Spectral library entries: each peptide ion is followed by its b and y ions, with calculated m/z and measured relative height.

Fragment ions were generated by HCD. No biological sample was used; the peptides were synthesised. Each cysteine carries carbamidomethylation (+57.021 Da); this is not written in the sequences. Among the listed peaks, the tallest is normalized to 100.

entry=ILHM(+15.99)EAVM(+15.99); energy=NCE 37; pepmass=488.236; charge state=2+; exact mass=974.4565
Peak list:
166.05   100 [y(1)+]
265.12   11 [y(2)+]
320.66   4 [b(5)++]
364.23   27 [b(3)+]
511.27   5 [b(4)+]
640.31   16 [b(5)+]
711.35   18 [b(6)+]
810.42   3 [b(7)+]

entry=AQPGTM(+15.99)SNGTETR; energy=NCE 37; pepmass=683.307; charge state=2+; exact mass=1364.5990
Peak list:
175.12   12 [y(1)+]
200.10   45 [b(2)+]
276.17   46 [y(2)+]
339.16   5 [y(6)++]
405.21   5 [y(3)+]
506.26   7 [y(4)+]
563.28   28 [y(5)+]
583.76   100 [y(11)++]
677.32   24 [y(6)+]
764.35   58 [y(7)+]
911.39   11 [y(8)+]
1012.44   8 [y(9)+]
1069.46   29 [y(10)+]
1166.51   35 [y(11)+]

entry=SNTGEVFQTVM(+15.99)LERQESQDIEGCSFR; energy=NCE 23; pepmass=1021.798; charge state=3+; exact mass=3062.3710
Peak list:
175.12   8 [y(1)+]
202.08   66 [b(2)+]
303.13   41 [b(3)+]
360.15   12 [b(4)+]
409.22   7 [y(3)+]
489.19   50 [b(5)+]
569.25   5 [y(4)+]
588.26   39 [b(6)+]
599.76   3 [y(10)++]
626.27   38 [y(5)+]
728.31   3 [y(12)++]
735.33   13 [b(7)+]
755.31   41 [y(6)+]
806.36   33 [y(13)++]
863.39   7 [b(8)+]
868.40   32 [y(7)+]
870.88   17 [y(14)++]
927.43   17 [y(15)++]
933.44   4 [b(16)++]
964.44   5 [b(9)+]
976.95   6 [b(17)++]
983.43   22 [y(8)+]
1040.98   3 [b(18)++]
1050.48   26 [y(17)++]
1063.51   5 [b(10)+]
1098.50   5 [b(19)++]
1101.00   57 [y(18)++]
1111.48   12 [y(9)+]
1165.03   48 [y(19)++]
1198.52   22 [y(10)+]
1238.57   100 [y(20)++]
1288.10   42 [y(21)++]
1327.56   6 [y(11)+]
1352.62   9 [y(22)++]
1381.13   22 [y(23)++]
1431.66   10 [y(24)++]
1455.62   3 [y(12)+]

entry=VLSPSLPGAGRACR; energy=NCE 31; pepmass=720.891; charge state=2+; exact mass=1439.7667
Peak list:
175.12   35 [y(1)+]
213.16   29 [b(2)+]
300.19   10 [b(3)+]
335.15   4 [y(2)+]
397.24   12 [b(4)+]
406.19   10 [y(3)+]
422.71   24 [y(8)++]
479.26   6 [y(9)++]
484.28   7 [b(5)+]
562.29   6 [y(4)+]
571.30   100 [y(11)++]
597.36   8 [b(6)+]
614.81   78 [y(12)++]
619.31   9 [y(5)+]
671.36   22 [y(13)++]
690.35   5 [y(6)+]
844.42   52 [y(8)+]
957.50   7 [y(9)+]
1035.59   4 [b(11)+]
1044.54   4 [y(10)+]
1141.59   17 [y(11)+]
1228.62   7 [y(12)+]
1266.66   12 [b(13)+]

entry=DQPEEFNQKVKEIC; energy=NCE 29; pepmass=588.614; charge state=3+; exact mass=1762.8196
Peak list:
179.05   33 [y(1)+]
244.09   50 [b(2)+]
292.13   12 [y(2)+]
341.15   1 [b(3)+]
421.18   2 [y(3)+]
452.75   1 [y(7)++]
470.19   1 [b(4)+]
509.77   3 [y(8)++]
549.27   9 [y(4)+]
583.31   7 [y(9)++]
647.83   11 [y(10)++]
648.34   12 [y(5)+]
712.35   9 [y(11)++]
760.87   100 [y(12)++]
776.43   4 [y(6)+]
904.49   1 [y(7)+]
1018.53   2 [y(8)+]
1165.60   2 [y(9)+]
1294.65   2 [y(10)+]
1423.69   1 [y(11)+]

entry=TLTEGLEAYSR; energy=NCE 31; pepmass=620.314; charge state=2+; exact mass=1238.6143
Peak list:
175.12   4 [y(1)+]
215.14   41 [b(2)+]
262.15   6 [y(2)+]
316.19   8 [b(3)+]
369.69   1 [y(6)++]
425.21   8 [y(3)+]
445.23   1 [b(4)+]
462.72   1 [y(8)++]
496.25   21 [y(4)+]
502.25   2 [b(5)+]
513.25   3 [y(9)++]
615.33   1 [b(6)+]
625.29   31 [y(5)+]
738.38   14 [y(6)+]
795.40   78 [y(7)+]
924.44   40 [y(8)+]
1025.49   100 [y(9)+]
1138.57   1 [y(10)+]

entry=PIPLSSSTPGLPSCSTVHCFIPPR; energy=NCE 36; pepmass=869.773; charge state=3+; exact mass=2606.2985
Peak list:
175.12   24 [y(1)+]
211.14   55 [b(2)+]
272.17   10 [y(2)+]
308.20   4 [b(3)+]
369.22   100 [y(3)+]
463.74   5 [y(7)++]
482.31   5 [y(4)+]
629.38   10 [y(5)+]
730.84   9 [y(12)++]
779.37   59 [y(13)++]
789.41   31 [y(6)+]
835.91   3 [y(14)++]
912.95   27 [y(16)++]
926.47   34 [y(7)+]
1025.53   10 [y(8)+]
1126.58   11 [y(9)+]
1213.61   14 [y(10)+]
1373.65   9 [y(11)+]
1460.68   10 [y(12)+]
1557.73   69 [y(13)+]
1824.89   16 [y(16)+]

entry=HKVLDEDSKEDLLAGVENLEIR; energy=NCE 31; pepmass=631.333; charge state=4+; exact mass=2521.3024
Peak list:
175.12   31 [y(1)+]
266.16   4 [b(2)+]
288.20   43 [y(2)+]
322.69   4 [y(5)++]
387.21   4 [y(6)++]
417.25   60 [y(3)+]
436.75   8 [y(7)++]
530.33   28 [y(4)+]
550.95   11 [b(15)+++]
591.29   7 [b(10)++]
593.34   5 [b(5)+]
644.37   72 [y(5)+]
648.81   13 [b(11)++]
702.70   5 [b(19)+++]
705.35   39 [b(12)++]
761.89   30 [b(13)++]
773.42   100 [y(6)+]
783.40   8 [b(21)+++]
797.41   21 [b(14)++]
825.92   89 [b(15)++]
872.48   13 [y(7)+]
875.45   21 [b(16)++]
929.51   28 [y(8)+]
939.98   11 [b(17)++]
997.00   6 [b(18)++]
1000.54   11 [y(9)+]
1052.54   7 [b(9)+]

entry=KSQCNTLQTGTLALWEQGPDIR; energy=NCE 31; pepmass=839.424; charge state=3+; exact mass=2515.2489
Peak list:
175.12   34 [y(1)+]
288.20   85 [y(2)+]
480.73   3 [b(8)++]
500.28   26 [y(4)+]
500.75   4 [y(8)++]
531.26   11 [b(9)++]
557.30   66 [y(5)+]
559.77   4 [b(10)++]
610.29   27 [b(11)++]
618.27   4 [b(5)+]
666.83   4 [b(12)++]
685.36   51 [y(6)+]
702.35   19 [b(13)++]
719.31   14 [b(6)+]
814.41   75 [y(7)+]
832.40   25 [b(7)+]
851.93   11 [b(15)++]
916.45   7 [b(16)++]
960.46   30 [b(8)+]
1000.48   100 [y(8)+]
1008.99   4 [b(18)++]
1061.50   7 [b(9)+]
1113.57   50 [y(9)+]
1118.53   4 [b(10)+]
1184.61   36 [y(10)+]
1194.58   11 [y(21)++]
1219.57   10 [b(11)+]
1297.69   7 [y(11)+]
1332.66   7 [b(12)+]
1403.69   13 [b(13)+]
1455.76   3 [y(13)+]
1516.78   14 [b(14)+]